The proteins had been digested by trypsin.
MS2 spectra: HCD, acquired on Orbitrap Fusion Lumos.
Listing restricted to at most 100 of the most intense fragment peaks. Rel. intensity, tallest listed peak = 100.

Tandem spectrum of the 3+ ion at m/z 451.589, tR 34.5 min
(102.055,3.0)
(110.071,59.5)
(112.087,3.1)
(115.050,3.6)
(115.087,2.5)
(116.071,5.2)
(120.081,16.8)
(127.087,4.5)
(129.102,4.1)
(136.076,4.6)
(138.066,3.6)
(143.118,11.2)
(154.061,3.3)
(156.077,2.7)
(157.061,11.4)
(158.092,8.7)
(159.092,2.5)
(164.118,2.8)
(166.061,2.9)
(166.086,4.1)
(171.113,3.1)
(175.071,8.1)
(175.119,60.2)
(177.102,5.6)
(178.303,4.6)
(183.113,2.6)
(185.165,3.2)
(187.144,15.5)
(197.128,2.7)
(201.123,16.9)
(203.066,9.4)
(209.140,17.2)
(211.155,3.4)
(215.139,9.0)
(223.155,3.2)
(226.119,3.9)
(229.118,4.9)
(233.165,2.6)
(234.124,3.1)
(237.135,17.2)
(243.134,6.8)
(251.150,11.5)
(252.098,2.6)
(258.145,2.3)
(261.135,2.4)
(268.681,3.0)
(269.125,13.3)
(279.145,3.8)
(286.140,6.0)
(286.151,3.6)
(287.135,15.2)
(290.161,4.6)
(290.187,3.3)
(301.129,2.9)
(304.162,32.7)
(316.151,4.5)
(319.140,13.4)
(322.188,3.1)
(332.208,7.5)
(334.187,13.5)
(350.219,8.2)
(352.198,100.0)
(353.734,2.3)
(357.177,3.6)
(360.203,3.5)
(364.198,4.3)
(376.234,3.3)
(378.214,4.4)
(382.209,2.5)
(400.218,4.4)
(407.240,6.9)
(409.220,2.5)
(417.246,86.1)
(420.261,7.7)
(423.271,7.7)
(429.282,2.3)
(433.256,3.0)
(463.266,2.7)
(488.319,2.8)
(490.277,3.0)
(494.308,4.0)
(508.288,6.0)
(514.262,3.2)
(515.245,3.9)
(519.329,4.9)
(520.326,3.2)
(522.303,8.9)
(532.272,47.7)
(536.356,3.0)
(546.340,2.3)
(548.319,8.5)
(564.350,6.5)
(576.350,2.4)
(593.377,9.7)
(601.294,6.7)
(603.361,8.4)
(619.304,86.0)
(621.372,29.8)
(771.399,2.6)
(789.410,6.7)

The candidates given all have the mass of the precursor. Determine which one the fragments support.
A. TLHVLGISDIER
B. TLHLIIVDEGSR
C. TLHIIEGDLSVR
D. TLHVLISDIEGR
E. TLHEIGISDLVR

It's A: TLHVLGISDIER. Looking at matched b and y ions, we get 10 for A, 3 for B, 3 for C, 5 for D and 3 for E.

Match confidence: high, 99%
Annotated peaks: 352.198 [b3], 417.246 [y3], 619.304 [y5], 175.119 [y1], 110.071 [imm H], 532.272 [y4], 304.162 [y2], 621.372 [b6], 209.140 [HV-CO internal], 237.135 [HV internal], 201.123 [IS internal], 187.144 [a2], 287.135 [y2-NH3], 334.187 [b3-H2O], 251.150 [LH internal], 143.118 [LG-CO internal], 593.377 [a6], 203.066 [SD internal], 215.139 [b2], 158.092 [y1-NH3], 603.361 [b6-H2O], 350.219 [LHV internal], 175.071 [SD-CO internal], 407.240 [HVLG internal], 243.134 [IE internal], 601.294 [y5-H2O], 789.410 [y7], 564.350 [b5], 229.118 [DI internal], 316.151 [ISD internal], 400.218 [y3-NH3], 515.245 [y4-NH3], 286.151 [y2-H2O], 223.155 [LH-CO internal], 514.262 [y4-H2O], 171.113 [LG internal], 112.087 [imm R-NH3], 536.356 [a5], 433.256 [b4-H2O], 102.055 [imm E], 197.128 [b2-H2O], 771.399 [y7-H2O], 183.113 [IS-H2O internal], 258.145 [GIS internal], 546.340 [b5-H2O]